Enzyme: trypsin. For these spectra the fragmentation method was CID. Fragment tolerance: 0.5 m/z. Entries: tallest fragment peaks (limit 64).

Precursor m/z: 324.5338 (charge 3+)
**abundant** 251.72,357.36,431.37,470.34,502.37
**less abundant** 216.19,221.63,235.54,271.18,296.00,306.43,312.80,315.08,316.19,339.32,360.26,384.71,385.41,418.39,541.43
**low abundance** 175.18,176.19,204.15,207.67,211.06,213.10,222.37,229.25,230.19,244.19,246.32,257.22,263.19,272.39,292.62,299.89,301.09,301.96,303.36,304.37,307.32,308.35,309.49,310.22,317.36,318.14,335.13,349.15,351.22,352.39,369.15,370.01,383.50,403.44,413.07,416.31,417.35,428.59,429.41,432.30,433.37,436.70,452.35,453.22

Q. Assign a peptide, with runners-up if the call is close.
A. KDLLAANVK [99%]

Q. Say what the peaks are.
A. y2 246.32 | y3 360.26 | y4 431.37 | y5 502.37 | y5^2 251.72 | y6^2 308.35 | b2 244.19 | b3 357.36 | b4 470.34 | b4^2 235.54 | b5 541.43 | b5^2 271.18 | y2-17 229.25 | b3-18 339.32 | a2 or y4^2 216.19 | y4 M+1 432.30

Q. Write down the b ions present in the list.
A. b2, b3, b4 and b5.